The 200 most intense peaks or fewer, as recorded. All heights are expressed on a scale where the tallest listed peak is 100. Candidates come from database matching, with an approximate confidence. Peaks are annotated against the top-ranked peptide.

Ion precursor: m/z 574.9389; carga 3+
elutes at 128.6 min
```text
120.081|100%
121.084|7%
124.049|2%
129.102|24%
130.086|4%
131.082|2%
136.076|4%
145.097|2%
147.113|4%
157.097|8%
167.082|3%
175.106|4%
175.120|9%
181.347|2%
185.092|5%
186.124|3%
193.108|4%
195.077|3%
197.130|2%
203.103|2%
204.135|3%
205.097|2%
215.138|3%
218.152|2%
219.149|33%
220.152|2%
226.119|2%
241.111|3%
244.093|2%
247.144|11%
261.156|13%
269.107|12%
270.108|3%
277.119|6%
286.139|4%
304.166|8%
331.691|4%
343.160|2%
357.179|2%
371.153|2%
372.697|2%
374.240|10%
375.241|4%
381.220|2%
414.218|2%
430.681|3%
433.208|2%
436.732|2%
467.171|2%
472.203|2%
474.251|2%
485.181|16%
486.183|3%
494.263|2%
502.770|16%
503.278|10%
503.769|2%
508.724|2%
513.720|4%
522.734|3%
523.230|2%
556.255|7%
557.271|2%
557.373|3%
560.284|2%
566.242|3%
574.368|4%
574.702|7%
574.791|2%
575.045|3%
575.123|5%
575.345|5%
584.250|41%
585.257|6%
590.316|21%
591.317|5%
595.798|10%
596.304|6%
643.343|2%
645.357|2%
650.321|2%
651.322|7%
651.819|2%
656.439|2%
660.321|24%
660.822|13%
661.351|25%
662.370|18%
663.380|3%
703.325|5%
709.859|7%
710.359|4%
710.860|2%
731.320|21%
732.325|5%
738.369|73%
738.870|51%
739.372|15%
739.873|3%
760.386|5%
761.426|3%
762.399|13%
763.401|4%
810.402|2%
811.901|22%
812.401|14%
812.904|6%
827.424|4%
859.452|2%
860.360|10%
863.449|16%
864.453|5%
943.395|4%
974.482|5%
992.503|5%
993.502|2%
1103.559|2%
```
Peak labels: 120.081 imm. F, 121.084 imm. F 13C, 129.102 y(1)-H2O, 130.086 y(1)-NH3, 131.082 y(3)++, 147.113 y(1), 175.106 TT-CO internal, 185.092 TT-H2O internal, 186.124 y(2)-H2O, 203.103 TT internal, 204.135 y(2), 219.149 VF-CO internal, 220.152 VF-CO internal 13C, 241.111 a(2), 247.144 VF internal, 261.156 y(3), 269.107 b(2), 270.108 b(2) 13C, 277.119 FE internal, 357.179 ELGG internal, 372.697 y(8)-H2O++, 374.240 y(4), 375.241 y(4) 13C, 430.681 b(7)++, 467.171 b(4)-H2O, 472.203 b(8)-H2O++, 485.181 b(4), 486.183 b(4) 13C, 556.255 a(5), 566.242 b(5)-H2O, 584.250 b(5), 585.257 b(5) 13C, 590.316 y(6), 591.317 y(6) 13C, 643.343 y(7)-H2O, 661.351 y(7), 703.325 a(6), 731.320 b(6), 732.325 b(6) 13C, 762.399 y(8), 763.401 y(8) 13C, 860.360 b(7), 863.449 y(9), 864.453 y(9) 13C, 943.395 b(8)-H2O, 974.482 y(10)-H2O
Proposed sequence: HMTDVFETTASELGGK (secure)
Mods: none; Molecular formula: C73H115N19O27S; Mass error: +1.1 ppm; Share of listed intensity explained: 51%; Bonds covered: 12 of 15; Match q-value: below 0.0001

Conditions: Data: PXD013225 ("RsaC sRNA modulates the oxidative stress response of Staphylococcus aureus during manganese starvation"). organism=Staphylococcus aureus. Recorded for this sample: material: cytoplasmic proteins; method: label-free nanoLC-MS/MS. The digest was prepared with trypsin.